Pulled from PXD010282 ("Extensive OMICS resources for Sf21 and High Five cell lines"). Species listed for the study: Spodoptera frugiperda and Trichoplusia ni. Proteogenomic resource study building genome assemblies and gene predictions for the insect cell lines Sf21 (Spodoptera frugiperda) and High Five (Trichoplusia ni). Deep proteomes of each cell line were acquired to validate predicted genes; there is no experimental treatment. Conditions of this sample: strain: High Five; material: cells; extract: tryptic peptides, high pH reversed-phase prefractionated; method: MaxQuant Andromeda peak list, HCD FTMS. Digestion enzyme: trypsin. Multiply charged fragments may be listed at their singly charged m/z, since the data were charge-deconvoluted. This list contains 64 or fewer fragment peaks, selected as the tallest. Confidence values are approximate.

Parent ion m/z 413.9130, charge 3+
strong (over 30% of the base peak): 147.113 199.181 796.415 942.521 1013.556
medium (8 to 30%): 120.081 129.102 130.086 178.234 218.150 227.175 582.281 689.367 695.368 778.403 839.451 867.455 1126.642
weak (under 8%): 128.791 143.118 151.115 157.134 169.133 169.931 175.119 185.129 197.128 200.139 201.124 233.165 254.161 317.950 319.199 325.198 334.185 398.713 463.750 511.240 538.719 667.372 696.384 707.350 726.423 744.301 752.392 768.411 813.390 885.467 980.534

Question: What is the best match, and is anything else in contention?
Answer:
#1 LIAPRPC[Carbamidomethyl]LTAK (confidence 0.99)

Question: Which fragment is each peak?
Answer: 129.102: y1-H2O; 130.086: y1-NH3; 147.113: y1; 157.134: int IA-CO; 185.129: int IA; 199.181: a2; 200.139: y2-H2O; 201.124: y2-NH3; 218.150: y2; 227.175: b2; 254.161: int PR; 319.199: y3; 325.198: int APR; 689.367: y6; 942.521: y8; 1013.556: y9; 1126.642: y10

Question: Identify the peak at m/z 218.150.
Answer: m/z 218.150 = y2; the last 2 residues (AK), charge 1+.

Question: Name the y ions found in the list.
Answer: y1, y2, y3, y6, y8, y9 and y10.

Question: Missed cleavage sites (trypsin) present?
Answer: There are none.

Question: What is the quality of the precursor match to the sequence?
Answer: Using the theoretical m/z of 413.9129, one obtains an error of +0.2 ppm.